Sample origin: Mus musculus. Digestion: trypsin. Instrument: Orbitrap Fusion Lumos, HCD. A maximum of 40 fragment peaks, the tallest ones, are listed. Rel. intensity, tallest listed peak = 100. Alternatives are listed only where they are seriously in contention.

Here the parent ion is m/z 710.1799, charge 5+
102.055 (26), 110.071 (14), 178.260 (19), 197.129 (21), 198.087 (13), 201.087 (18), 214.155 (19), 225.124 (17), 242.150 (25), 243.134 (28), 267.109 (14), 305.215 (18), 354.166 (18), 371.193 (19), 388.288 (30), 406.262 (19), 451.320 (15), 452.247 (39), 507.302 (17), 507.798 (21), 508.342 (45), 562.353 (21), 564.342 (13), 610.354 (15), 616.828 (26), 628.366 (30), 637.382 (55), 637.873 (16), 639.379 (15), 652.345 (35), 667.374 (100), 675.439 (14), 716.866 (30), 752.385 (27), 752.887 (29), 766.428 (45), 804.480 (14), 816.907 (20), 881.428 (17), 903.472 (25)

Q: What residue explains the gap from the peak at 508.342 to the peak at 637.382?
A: The observed gap, 129.040, agrees with the residue mass of glutamate (E), 129.043.

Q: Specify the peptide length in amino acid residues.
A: 26 residues in total.

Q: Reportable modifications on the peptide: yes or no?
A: Reportable modification: yes; a TMTpro tag on K6 and a TMTpro tag on K26.

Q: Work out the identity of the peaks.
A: 102.055 is immonium E | 110.071 is immonium H | 201.087 is internal EA | 214.155 is a2 | 225.124 is b2-NH3 | 242.150 is b2 | 243.134 is internal LE | 267.109 is internal EH | 305.215 is intact tag | 354.166 is b3-NH3 | 371.193 is b3 | 451.320 is y1 | 452.247 is y5 2+ | 507.302 is b6-H2O 2+ | 507.798 is b6-NH3 2+ | 508.342 is y2 | 562.353 is internal EK(+304.21) | 616.828 is y8 2+ | 628.366 is b8-H2O 2+ | 637.382 is y3 | 652.345 is y9 2+ | 675.439 is internal EK(+304.21)L | 716.866 is y10 2+ | 752.385 is y11 2+ | 752.887 is y11 2+ isotope | 766.428 is y4 | 804.480 is internal EK(+304.21)LE | 816.907 is y12 2+ | 881.428 is y13 2+

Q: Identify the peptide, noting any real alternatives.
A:
1) QLEVEK(+304.21)LELQSALEEAEASLEHEEGK(+304.21), secure, 99%

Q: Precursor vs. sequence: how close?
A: Against the calculated m/z of 710.1792, the error is +0.9 ppm.

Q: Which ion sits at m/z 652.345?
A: The annotation at m/z 652.345 is y9 2+, which stands for the last 9 residues (ASLEHEEGK), charge 2+.

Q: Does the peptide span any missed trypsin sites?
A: n = 1; after K6.